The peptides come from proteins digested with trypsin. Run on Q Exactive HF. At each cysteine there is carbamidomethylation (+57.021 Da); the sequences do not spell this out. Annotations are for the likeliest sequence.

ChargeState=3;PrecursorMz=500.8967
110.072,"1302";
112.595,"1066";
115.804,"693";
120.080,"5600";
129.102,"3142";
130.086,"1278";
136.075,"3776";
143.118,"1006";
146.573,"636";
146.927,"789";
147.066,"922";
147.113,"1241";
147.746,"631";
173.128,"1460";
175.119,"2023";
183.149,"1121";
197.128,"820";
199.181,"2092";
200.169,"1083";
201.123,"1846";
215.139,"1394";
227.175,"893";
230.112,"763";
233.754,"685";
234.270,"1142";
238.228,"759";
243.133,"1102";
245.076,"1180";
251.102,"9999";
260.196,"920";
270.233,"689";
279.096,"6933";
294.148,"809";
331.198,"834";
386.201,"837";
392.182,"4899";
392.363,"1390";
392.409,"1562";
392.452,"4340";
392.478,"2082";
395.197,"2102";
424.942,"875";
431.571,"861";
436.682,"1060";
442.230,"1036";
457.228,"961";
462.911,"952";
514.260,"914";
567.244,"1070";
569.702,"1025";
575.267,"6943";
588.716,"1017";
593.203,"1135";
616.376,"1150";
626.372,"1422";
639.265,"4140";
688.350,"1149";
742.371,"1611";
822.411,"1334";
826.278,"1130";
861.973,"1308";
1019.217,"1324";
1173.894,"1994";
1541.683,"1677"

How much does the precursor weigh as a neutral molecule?
By the relation M = (m/z − 1.00728) × 3, M is 1499.668 Da.

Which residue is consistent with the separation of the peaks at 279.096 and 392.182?
A residue mass of 113.084, that of leucine or isoleucine (L/I), matches the observed gap of 113.086.

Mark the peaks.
[(147.113, "y1"), (294.148, "y2"), (395.197, "y3"), (639.265, "y5"), (279.096, "b2"), (392.182, "b3"), (129.102, "y1-H2O"), (130.086, "y1-NH3"), (331.198, "y3-CH4SO"), (575.267, "y5-CH4SO"), (688.350, "y6-CH4SO"), (251.102, "a2"), (136.075, "immonium Y")]

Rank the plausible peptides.
DYLLEDIDETM(ox)K (confidence 0.99)

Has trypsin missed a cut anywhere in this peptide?
Missed sites: 0.

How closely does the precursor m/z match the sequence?
m/z calculated: 500.8973. Resulting error: -1.2 ppm.

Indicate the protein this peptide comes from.
phosphoenolpyruvate carboxykinase (GTP) (Q9XYR4), residues 586 to 597 (other genes whose proteins hold it: 1).